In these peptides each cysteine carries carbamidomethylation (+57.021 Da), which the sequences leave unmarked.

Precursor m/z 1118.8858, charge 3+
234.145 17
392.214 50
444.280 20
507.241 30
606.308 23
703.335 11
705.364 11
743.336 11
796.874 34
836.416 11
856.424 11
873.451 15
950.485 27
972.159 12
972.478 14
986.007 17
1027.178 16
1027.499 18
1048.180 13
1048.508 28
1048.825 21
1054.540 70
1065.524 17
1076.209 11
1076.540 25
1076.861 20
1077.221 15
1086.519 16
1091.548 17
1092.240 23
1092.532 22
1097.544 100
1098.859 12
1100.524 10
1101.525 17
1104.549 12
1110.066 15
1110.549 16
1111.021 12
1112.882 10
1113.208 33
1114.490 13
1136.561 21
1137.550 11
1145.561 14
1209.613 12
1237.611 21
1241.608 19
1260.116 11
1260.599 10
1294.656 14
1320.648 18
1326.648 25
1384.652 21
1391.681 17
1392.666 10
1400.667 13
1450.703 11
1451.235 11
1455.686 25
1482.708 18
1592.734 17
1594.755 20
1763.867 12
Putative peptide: VINDNFGIKEALM(ox)TTVHAM(ox)TATQMVVDGTSK - 90%
Modified residues: oxidation on M13 and oxidation on M19
Formula: C142H236N38O49S3
Theoretical neutral mass: 3353.6305 Da
Error: +1.5 ppm
Matched intensity: 55%
Residues the ladder does not order: V1-F6, G7-I8, K9-V16, T22-Q23, M24-V25, G28-T29, S30-K31
Annotation:
234.145 17 y(2)
392.214 50 y(4)
444.280 20 none
507.241 30 y(5)
606.308 23 y(6)
703.335 11 b(6)
705.364 11 none
743.336 11 b(7)-NH3
796.874 34 y(15)++
836.416 11 y(8)
856.424 11 b(8)-NH3
873.451 15 b(8)
950.485 27 b(17)++
972.159 12 none
972.478 14 none
986.007 17 b(18)++
1027.178 16 none
1027.499 18 none
1048.180 13 none
1048.508 28 y(10)-NH3
1048.825 21 none
1054.540 70 none
1065.524 17 y(10)
1076.209 11 none
1076.540 25 none
1076.861 20 none
1077.221 15 none
1086.519 16 none
1091.548 17 none
1092.240 23 none
1092.532 22 none
1097.544 100 p-CH4SO+++
1098.859 12 none
1100.524 10 none
1101.525 17 b(20)-NH3++
1104.549 12 none
1110.066 15 none
1110.549 16 none
1111.021 12 none
1112.882 10 p-H2O+++
1113.208 33 p-NH3+++
1114.490 13 none
1136.561 21 y(11)
1137.550 11 none
1145.561 14 b(21)++
1209.613 12 none
1237.611 21 y(12)
1241.608 19 y(23)++
1260.116 11 b(23)++
1260.599 10 none
1294.656 14 y(25)-CH4SO++
1320.648 18 y(13)-CH4SO
1326.648 25 y(25)++
1384.652 21 y(13)
1391.681 17 y(26)-NH3++
1392.666 10 none
1400.667 13 none
1450.703 11 none
1451.235 11 none
1455.686 25 y(14)
1482.708 18 none
1592.734 17 y(15)
1594.755 20 none
1763.867 12 none

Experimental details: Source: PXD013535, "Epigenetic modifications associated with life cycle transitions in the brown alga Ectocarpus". Taxonomy: Ectocarpus siliculosus. Histones acid-extracted from isolated nuclei, TCA-precipitated, separated on 14% SDS-PAGE; bands excised and digested with trypsin/LysC (or chymotrypsin, ArgC, elastase); nanoLC-MS/MS on Q Exactive HF-X or TripleTOF 6600, Mascot search. Recorded for this sample: strain: Ec32; material: histones from isolated nuclei; extract: acid-extracted histones, SDS-PAGE gel band, protease digest. Proteins were digested with trypsin. The instrument in this experiment was Q Exactive HF-X; ions were fragmented by HCD.